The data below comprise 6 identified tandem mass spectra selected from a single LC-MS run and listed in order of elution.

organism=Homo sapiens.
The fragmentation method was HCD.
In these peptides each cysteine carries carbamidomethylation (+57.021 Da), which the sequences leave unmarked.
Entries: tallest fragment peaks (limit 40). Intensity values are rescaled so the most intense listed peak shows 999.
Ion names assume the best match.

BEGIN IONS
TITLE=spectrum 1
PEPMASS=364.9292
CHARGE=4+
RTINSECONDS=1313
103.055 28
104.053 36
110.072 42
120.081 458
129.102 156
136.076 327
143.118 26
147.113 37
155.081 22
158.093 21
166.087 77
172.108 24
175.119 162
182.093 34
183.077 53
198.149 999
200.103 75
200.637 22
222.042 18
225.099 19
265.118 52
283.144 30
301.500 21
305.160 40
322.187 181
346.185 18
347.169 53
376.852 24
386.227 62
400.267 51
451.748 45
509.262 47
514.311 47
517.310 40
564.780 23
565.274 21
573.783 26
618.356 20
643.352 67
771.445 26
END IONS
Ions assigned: Imm-F 120.081, Imm-Y 136.076, y1 175.119, y5 643.352, y6²⁺ 386.227, y3 400.267, y4 514.311, y8²⁺ 509.262, y7²⁺ 451.748, Imm-M 104.053, a2 283.144, y6 771.445, y9²⁺ 573.783, y4³⁺ 172.108, y9-H2O²⁺ 564.780, y3²⁺ 200.637, y1-NH3 158.093, y7³⁺ 301.500, y9-NH3²⁺ 565.274
Call: FYEDMKENPKR
Confidence: 0.99
Error: +4.1 ppm | Explained intensity: 43%

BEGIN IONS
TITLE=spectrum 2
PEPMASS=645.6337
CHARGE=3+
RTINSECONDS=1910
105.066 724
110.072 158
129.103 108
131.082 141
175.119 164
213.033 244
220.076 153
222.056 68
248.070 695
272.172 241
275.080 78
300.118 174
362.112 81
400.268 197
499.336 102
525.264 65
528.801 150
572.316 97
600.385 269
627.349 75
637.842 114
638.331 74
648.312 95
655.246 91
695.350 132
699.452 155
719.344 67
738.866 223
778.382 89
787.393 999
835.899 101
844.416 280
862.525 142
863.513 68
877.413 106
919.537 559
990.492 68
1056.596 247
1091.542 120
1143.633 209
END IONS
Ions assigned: y14²⁺ 787.393, b2 248.070, y8 919.537, y15²⁺ 844.416, y5 600.385, y9 1056.596, y2 272.172, y13²⁺ 738.866, y10 1143.633, y3 400.268, int PSD 300.118, y1 175.119, Imm-H 110.072, y6 699.452, a2 220.076, y9²⁺ 528.801, y12²⁺ 695.350, y11²⁺ 637.842, y4 499.336, y15-NH3²⁺ 835.899, y10²⁺ 572.316, y14-H2O²⁺ 778.382, b3 362.112, int CN 275.080, y14³⁺ 525.264
Call: SCNPSDMSHGYVTVKPR
Confidence: 0.99
Error: +0.9 ppm | Explained intensity: 72% | Protein: Bifunctional epoxide hydrolase 2 (EPHX2, P34913)

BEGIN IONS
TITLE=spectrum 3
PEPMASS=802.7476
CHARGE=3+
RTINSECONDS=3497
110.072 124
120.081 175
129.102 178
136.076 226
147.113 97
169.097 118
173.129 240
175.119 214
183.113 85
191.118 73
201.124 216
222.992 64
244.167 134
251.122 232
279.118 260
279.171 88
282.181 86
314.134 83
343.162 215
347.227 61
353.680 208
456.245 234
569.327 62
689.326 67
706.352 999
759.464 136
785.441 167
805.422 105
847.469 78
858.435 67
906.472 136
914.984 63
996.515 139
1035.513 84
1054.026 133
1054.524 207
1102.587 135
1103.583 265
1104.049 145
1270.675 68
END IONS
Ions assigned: y6 706.352, a2 173.129, Imm-Y 136.076, b2 201.124, y1 175.119, y6²⁺ 353.680, y19²⁺+i 1054.524, Imm-F 120.081, y18²⁺ 996.515, y8 906.472, b10 1102.587, y19²⁺ 1054.026, int PA 169.097, y7 805.422, b3-H2O 282.181, b2-H2O 183.113, y9 1035.513, b7 847.469, b12 1270.675, y6-NH3 689.326, y16²⁺ 858.435, y17²⁺ 914.984
Call: VTVDYIRPASPATETVPAFSER
Confidence: 0.99
Error: -0.7 ppm | Explained intensity: 60% | Protein: Staphylococcal nuclease domain-containing protein 1 (SND1, Q7KZF4)

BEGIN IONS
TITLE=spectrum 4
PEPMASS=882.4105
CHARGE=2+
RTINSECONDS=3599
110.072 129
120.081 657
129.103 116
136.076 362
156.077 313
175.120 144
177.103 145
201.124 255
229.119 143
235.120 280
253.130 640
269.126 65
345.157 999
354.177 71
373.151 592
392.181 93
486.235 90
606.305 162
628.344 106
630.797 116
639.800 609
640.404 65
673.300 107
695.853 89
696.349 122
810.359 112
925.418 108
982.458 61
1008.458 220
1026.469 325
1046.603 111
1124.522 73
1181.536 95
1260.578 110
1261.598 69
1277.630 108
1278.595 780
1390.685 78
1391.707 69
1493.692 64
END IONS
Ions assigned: a4 345.157, y13 1278.595, Imm-F 120.081, y2 253.130, y13²⁺ 639.800, b4 373.151, y1 156.077, y2-H2O 235.120, int SL 201.124, Imm-H 110.072, y14²⁺ 696.349, y13-H2O²⁺ 630.797, y7 810.359, y13-H2O 1260.578, y6 673.300, y12 1181.536, b5 486.235, y11 1124.522, y3 354.177, b14-H2O 1261.598, int PGGG 269.126, b16-H2O 1493.692
Call: [Gln->pyro-Glu]-QGGFLPGGGSLHSTMTPH
Confidence: 0.99
Error: -1.8 ppm | Explained intensity: 72% | Protein: Homogentisate 1,2-dioxygenase (HGD, Q93099)

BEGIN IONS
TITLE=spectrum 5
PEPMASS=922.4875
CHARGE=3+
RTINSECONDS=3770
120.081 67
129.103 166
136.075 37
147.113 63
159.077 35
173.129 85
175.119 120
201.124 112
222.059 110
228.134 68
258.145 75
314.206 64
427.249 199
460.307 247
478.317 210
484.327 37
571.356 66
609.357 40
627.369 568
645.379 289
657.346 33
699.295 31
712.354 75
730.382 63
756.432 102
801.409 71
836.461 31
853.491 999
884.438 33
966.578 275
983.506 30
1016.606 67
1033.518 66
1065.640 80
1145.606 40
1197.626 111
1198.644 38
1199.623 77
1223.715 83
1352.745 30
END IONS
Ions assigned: y8 853.491, y9 966.578, y8²⁺ 427.249, y1 175.119, int SL 201.124, y7 756.432, int SL-CO 173.129, y12 1223.715, y10 1065.640, b3 258.145, b8-H2O 712.354, b9 801.409, int VQ 228.134, y5 571.356, int TVL 314.206, b8 730.382, y4 484.327, b2 159.077, y8-NH3 836.461, b11-H2O 983.506, y13 1352.745
Call: SAVQSGSLALSGGPSNEGTVLPGQSPVLR
Confidence: 0.90
Error: +1.9 ppm | Explained intensity: 54% | Protein: Polypyrimidine tract-binding protein 3 (PTBP3, O95758)

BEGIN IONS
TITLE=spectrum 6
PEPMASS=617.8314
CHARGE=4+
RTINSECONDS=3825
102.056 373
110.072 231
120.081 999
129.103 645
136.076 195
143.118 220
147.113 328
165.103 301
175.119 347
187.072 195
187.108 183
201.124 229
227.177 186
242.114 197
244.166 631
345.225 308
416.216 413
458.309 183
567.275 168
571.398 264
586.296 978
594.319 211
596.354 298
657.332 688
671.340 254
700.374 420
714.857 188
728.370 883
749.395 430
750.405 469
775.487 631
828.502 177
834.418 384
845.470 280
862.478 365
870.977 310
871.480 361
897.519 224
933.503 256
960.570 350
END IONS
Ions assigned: b5 586.296, b7 728.370, b6 657.332, y1-H2O 129.103, y2 244.166, a7 700.374, y8 834.418, y17²⁺+i 871.480, y1 147.113, y17²⁺ 870.977, int PGS 242.114, int PGSPLD 567.275
Call: RVSQDAAPGSPLDKLVSSTSDLPK
Confidence: 0.90
Error: +1.9 ppm | Explained intensity: 41% | Protein: Hydroxymethylglutaryl-CoA synthase, mitochondrial (HMGCS2, P54868)